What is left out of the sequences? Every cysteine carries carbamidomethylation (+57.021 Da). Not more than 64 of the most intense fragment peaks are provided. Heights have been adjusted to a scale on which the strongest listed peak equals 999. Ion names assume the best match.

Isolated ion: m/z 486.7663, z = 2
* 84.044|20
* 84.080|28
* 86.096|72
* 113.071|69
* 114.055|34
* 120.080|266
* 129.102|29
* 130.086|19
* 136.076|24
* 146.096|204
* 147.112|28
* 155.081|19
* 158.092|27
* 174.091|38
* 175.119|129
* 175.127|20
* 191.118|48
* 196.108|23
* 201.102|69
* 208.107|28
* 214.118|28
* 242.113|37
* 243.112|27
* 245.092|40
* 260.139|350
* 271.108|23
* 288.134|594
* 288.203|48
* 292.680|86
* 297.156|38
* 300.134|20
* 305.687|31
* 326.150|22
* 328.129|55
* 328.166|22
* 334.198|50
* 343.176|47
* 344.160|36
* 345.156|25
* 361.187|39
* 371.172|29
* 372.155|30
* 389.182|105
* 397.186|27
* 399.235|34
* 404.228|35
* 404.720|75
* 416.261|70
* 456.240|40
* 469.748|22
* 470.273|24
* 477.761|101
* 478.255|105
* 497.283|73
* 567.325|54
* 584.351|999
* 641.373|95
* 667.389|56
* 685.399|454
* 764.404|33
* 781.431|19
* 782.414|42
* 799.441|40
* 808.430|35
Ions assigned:
| m/z | ion |
|---|---|
| 84.044 | imm(Q-17) |
| 86.096 | imm(L/I) |
| 120.080 | imm(F) |
| 146.096 | a1 |
| 158.092 | y1-17 |
| 174.091 | b1 |
| 175.119 | y1 |
| 260.139 | a2 |
| 271.108 | b2-17 |
| 288.134 | b2 |
| 288.203 | y2 |
| 292.680 | y5^2+ |
| 297.156 | internal PAQ |
| 334.198 | y6-18^2+ |
| 361.187 | a3 |
| 371.172 | b3-18 |
| 372.155 | b3-17 |
| 389.182 | b3 |
| 399.235 | y3-17 |
| 416.261 | y3 |
| 470.273 | y4-17 |
| 477.761 | prec-18^2+ |
| 478.255 | prec-17^2+ |
| 567.325 | y5-17 |
| 584.351 | y5 |
| 667.389 | y6-18 |
| 685.399 | y6 |
| 781.431 | y7-18 |
| 782.414 | y7-17 |
| 799.441 | y7 |
Peptide: (+26)-FNTPAQLR - 75%
Precursor neutral mass: 971.518 Da

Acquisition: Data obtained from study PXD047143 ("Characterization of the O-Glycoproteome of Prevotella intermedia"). Derived from Prevotella intermedia ATCC 25611 = DSM 20706. The sample: strain: ATCC 25611. Proteins were digested with trypsin. Recorded on Orbitrap Fusion Lumos.